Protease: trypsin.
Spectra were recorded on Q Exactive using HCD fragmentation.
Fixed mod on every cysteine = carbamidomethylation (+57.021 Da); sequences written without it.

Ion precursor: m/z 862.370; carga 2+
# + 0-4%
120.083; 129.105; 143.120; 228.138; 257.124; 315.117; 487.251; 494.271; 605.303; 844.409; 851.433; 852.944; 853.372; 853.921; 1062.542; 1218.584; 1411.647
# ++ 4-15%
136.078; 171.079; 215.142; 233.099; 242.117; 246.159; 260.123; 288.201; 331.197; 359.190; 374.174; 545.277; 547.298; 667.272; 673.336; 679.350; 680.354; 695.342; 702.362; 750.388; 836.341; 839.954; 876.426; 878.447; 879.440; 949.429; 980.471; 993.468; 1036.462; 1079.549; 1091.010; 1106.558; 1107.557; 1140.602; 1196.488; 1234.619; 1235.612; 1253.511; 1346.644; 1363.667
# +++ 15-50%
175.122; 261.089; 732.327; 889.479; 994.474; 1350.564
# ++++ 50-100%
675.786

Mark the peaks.
545.28  y5
836.34  y7 +CM
949.43  y8 +L
1036.46  y9 +S
1196.49  y10 +C
1253.51  y11 +G
1350.56  y12 +P
675.79  y12^2
732.33  y13^2 +L
261.09  b2 +ME
374.17  b3 +L
667.27  y12-NH3^2
853.37  p-H2O^2

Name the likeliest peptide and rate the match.
MELPGCSLCMGNQAR, high, 99%
Probably co-isolated: TLVANM[Oxidation]VEGVSQGFTR (2+), giving y6 695.34, y8 851.43, y9 980.47, y10 1079.55, y13 1411.65